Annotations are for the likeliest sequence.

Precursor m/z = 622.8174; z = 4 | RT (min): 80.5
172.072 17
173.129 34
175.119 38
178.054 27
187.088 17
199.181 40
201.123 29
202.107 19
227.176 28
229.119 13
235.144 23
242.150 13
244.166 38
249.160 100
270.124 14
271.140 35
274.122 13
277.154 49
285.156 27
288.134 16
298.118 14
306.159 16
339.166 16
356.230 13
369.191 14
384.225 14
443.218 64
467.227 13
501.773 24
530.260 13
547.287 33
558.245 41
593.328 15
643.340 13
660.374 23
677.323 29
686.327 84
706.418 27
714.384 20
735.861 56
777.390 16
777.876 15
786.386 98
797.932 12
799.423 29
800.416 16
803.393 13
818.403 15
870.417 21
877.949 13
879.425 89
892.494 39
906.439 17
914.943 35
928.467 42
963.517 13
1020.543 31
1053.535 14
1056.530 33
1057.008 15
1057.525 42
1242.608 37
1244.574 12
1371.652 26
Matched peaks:
y_1	175.119
y_2	306.159
y_3	443.218
y_4	558.245
y_6	799.423
y_7	928.467
y_8	1056.530
y_9	1242.608
y_10	1371.652
y_11²⁺	735.861
y_12²⁺	786.386
y_13²⁺	879.425
y_14²⁺	914.943
y_17²⁺	1057.008
b_2	277.154
b_5	547.287
b_6	660.374
y_10-H2O²⁺	677.323
y_12-NH3²⁺	777.876
y_13-H2O²⁺	870.417
y_14-NH3²⁺	906.439
b_5-NH3	530.260
b_6-NH3	643.340
b_7-NH3	714.384
a_2	249.160
int GN	172.072
int TV-CO	173.129
int TV	201.123
int VE	229.119
int WT-H2O	270.124
int VGN	271.140
int GNL	285.156
int WT	288.134
int VGNL	384.225
y_8 iso1	1057.525
Peptide call: IYVGNLAWTVEWQELKDHMR
Conf.: secure
Modified residues: none; Theoretical neutral mass: 2487.2369 Da; Precursor error: +1.4 ppm; Share of listed intensity explained: 65%; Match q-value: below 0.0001; Protein match: RRM domain-containing protein (Esi_0174_0047, D8LGN3)

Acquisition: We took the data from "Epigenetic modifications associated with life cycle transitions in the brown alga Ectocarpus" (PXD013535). Sampled organism(s): Ectocarpus siliculosus. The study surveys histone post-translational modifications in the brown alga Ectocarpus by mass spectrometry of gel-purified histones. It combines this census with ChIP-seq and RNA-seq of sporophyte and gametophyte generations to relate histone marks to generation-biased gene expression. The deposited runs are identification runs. The sample: strain: Ec32; material: histones from isolated nuclei; extract: acid-extracted histones, SDS-PAGE gel band, protease digest. Cleavage enzyme: trypsin. Instrument: Q Exactive HF-X (fragmentation by HCD).